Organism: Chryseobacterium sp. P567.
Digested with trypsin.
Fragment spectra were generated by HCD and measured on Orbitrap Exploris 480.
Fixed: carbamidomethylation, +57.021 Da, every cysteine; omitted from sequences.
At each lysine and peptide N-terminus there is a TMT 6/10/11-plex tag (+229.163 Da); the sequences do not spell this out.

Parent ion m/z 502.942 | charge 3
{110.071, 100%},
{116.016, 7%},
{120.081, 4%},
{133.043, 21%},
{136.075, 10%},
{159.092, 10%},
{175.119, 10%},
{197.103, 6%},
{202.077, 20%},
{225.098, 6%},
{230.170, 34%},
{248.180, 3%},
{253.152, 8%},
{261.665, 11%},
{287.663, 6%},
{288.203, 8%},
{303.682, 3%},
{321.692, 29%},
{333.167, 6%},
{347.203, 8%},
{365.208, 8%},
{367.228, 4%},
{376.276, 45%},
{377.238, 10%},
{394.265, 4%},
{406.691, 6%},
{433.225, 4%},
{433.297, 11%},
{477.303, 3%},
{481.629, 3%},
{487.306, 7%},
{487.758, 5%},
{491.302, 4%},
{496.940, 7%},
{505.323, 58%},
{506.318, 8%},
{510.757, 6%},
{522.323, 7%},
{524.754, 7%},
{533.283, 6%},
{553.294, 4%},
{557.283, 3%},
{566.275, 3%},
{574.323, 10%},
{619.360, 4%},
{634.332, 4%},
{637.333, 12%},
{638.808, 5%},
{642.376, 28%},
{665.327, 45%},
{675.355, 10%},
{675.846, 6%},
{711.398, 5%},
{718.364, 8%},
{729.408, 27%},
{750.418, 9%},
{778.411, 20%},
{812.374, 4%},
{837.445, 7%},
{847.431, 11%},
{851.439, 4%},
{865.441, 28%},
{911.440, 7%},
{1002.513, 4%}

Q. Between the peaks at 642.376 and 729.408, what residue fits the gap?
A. A residue mass of 87.032, that of serine (S), matches the observed gap of 87.032.

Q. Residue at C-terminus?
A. Lysine, i.e. K.

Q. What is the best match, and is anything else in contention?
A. FQCLSHEK
Probability correct: 99%
Not ruled out: none found

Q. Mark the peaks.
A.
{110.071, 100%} [imm H],
{116.016, 7%} [unknown],
{120.081, 4%} [imm F],
{133.043, 21%} [imm C(cam)],
{136.075, 10%} [unknown],
{159.092, 10%} [unknown],
{175.119, 10%} [unknown],
{197.103, 6%} [internal SH-CO],
{202.077, 20%} [unknown],
{225.098, 6%} [internal SH],
{230.170, 34%} [intact tag],
{248.180, 3%} [unknown],
{253.152, 8%} [unknown],
{261.665, 11%} [unknown],
{287.663, 6%} [unknown],
{288.203, 8%} [unknown],
{303.682, 3%} [unknown],
{321.692, 29%} [y_3++],
{333.167, 6%} [unknown],
{347.203, 8%} [unknown],
{365.208, 8%} [y_4++],
{367.228, 4%} [unknown],
{376.276, 45%} [y_1],
{377.238, 10%} [b_1],
{394.265, 4%} [unknown],
{406.691, 6%} [unknown],
{433.225, 4%} [unknown],
{433.297, 11%} [unknown],
{477.303, 3%} [a_2],
{481.629, 3%} [unknown],
{487.306, 7%} [y_2-H2O],
{487.758, 5%} [unknown],
{491.302, 4%} [unknown],
{496.940, 7%} [parent-H2O+++],
{505.323, 58%} [y_2],
{506.318, 8%} [unknown],
{510.757, 6%} [unknown],
{522.323, 7%} [unknown],
{524.754, 7%} [unknown],
{533.283, 6%} [unknown],
{553.294, 4%} [unknown],
{557.283, 3%} [y_7-NH3++],
{566.275, 3%} [b_7++],
{574.323, 10%} [unknown],
{619.360, 4%} [unknown],
{634.332, 4%} [unknown],
{637.333, 12%} [a_3],
{638.808, 5%} [unknown],
{642.376, 28%} [y_3],
{665.327, 45%} [b_3],
{675.355, 10%} [unknown],
{675.846, 6%} [unknown],
{711.398, 5%} [y_4-H2O],
{718.364, 8%} [unknown],
{729.408, 27%} [y_4],
{750.418, 9%} [a_4],
{778.411, 20%} [b_4],
{812.374, 4%} [unknown],
{837.445, 7%} [a_5],
{847.431, 11%} [b_5-H2O],
{851.439, 4%} [unknown],
{865.441, 28%} [b_5],
{911.440, 7%} [unknown],
{1002.513, 4%} [unknown]

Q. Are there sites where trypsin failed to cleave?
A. There are none.

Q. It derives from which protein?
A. Bifunctional aspartate kinase/homoserine dehydrogenase I (thrA, A0A411DK89, Chryseobacterium indologenes), residues 338 to 345.

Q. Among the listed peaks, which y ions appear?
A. y1, y2, y3 and y4.

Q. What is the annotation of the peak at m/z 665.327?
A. Peak at m/z 665.327, assigned b_3: the first 3 residues (FQC), charge 1+.